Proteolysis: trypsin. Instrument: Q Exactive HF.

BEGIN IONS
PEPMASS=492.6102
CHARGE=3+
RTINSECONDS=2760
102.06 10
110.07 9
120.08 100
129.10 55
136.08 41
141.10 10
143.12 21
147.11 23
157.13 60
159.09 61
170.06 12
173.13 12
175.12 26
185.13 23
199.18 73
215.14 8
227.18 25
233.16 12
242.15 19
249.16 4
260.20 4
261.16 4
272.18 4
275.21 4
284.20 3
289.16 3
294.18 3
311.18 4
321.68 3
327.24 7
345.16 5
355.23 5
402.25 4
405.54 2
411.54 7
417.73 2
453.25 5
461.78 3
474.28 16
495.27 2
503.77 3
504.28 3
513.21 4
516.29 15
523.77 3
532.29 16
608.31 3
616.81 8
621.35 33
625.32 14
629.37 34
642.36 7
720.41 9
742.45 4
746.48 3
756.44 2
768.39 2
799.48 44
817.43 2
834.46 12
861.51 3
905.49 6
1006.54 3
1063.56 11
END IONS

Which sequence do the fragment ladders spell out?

Since the precursor at m/z 492.6102 has charge 3+, its neutral mass is 1474.809 Da.

y ladder (C-terminus first), start = water + proton (19.018):
y1 175.12: +156.10 = R
y? 474.28: +299.16 = a gap that fits L/I + W (order open)
y? 621.35: +147.07 = F
y? 720.41: +99.06 = V
y? 834.46: +114.05 = N
y? 905.49: +71.03 = A
y? 1006.54: +101.05 = T
y? 1063.56: +57.02 = G
What remains between the final y ion and the whole peptide (MH+)? 412.26 = a gap, left open

The b ladder begins at 1.007 (a proton) and is read from the N-terminus:
b2 227.18: +226.17 = perhaps L/I + L/I
b? 642.36: +415.18 = a gap, left open

From b 227.18, y 1063.56 and the neutral mass: 186.08 = W

So far the sequence reads {226.17}WGTANVF{299.16}R, with masses in place of the unread parts.

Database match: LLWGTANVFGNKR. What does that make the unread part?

LL accounts for the 226.17 gap (calc. 226.168).
GNK accounts for the 299.16 gap (calc. 299.159).
The peptide's calculated mass is 1474.804 Da.

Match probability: 0.99
Matched peaks:
mz,ion
175.12,y1
474.28,y4
621.35,y5
311.18,y5^2
720.41,y6
834.46,y7
417.73,y7^2
905.49,y8
453.25,y8^2
1006.54,y9
503.77,y9^2
1063.56,y10
532.29,y10^2
625.32,y11^2
227.18,b2
642.36,b6
817.43,y7-NH3
523.77,y10-NH3^2
616.81,y11-NH3^2
199.18,a2
345.16,int(WGT)
120.08,Imm-F
159.09,Imm-W
504.28,y9^2 iso1